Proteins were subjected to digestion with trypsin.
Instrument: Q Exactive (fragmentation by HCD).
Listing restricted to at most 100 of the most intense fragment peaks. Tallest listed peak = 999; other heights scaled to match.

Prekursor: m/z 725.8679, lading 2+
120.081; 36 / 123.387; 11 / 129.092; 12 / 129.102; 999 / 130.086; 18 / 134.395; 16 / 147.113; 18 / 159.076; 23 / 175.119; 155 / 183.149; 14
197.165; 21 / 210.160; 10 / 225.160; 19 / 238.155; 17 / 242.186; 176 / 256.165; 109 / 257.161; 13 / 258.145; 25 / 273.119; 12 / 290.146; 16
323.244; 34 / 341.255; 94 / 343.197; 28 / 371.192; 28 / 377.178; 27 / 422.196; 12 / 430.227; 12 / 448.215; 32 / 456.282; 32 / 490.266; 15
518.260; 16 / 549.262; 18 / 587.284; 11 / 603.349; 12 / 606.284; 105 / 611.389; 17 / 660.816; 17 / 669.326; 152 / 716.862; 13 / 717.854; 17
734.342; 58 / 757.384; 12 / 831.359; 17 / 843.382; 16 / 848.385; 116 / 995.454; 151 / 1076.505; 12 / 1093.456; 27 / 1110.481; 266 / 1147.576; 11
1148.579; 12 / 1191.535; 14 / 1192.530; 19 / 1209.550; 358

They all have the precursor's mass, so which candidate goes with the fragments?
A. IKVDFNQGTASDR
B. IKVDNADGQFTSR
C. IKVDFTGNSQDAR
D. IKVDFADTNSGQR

A, IKVDFNQGTASDR. Matches among the b and y ions: 16 for A, 8 for B, 10 for C and 11 for D.

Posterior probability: 99%
Labelled peaks: {"175.12": "y1", "290.15": "y2", "377.18": "y3", "448.22": "y4", "549.26": "y5", "606.28": "y6", "734.34": "y7", "848.39": "y8", "995.45": "y9", "1110.48": "y10", "1209.55": "y11", "669.33": "y12^2+", "242.19": "b2", "341.26": "b3", "456.28": "b4", "603.35": "b5", "273.12": "y2-17", "831.36": "y8-17", "1093.46": "y10-17", "1191.54": "y11-18", "1192.53": "y11-17", "660.82": "y12-17^2+", "225.16": "b2-17", "323.24": "b3-18", "716.86": "parent-18^2+", "159.08": "int. GT", "343.20": "int. KVD", "490.27": "int. KVDF", "120.08": "imm. F"}